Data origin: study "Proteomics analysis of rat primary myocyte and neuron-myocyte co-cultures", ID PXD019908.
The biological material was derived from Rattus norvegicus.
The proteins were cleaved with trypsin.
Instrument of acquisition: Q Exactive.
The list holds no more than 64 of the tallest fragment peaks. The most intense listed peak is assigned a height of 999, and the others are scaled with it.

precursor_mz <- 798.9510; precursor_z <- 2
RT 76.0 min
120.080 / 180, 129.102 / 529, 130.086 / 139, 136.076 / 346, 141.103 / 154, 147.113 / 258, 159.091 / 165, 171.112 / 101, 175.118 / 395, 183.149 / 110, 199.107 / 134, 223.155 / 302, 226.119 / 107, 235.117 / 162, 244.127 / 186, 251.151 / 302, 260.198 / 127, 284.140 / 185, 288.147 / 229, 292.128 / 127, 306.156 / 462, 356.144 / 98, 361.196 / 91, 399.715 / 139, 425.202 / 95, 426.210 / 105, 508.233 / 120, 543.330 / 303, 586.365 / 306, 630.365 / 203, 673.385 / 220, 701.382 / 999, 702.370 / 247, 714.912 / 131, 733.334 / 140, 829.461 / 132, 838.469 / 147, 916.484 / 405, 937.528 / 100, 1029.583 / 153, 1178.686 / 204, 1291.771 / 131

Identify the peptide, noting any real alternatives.
APHIQLVAHSPWLK, 0.99

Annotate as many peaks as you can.
y1-H2O at 129.102, y1-NH3 at 130.086, a2 at 141.103, y1 at 147.113, immonium W at 159.091, y2 at 260.198, b3-H2O at 288.147, b3 at 306.156, internal HSPW at 508.233, y4 at 543.330, y5 at 630.365, y12^2 at 714.912, y7 at 838.469, y8 at 937.528, y10 at 1178.686, y11 at 1291.771

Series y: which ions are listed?
y1, y2, y4, y5, y7, y8, y10, y11 and y12.

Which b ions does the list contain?
b3.

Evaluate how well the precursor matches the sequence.
The error is -3.9 ppm relative to the theoretical m/z of 798.9541.

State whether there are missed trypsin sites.
No missed sites.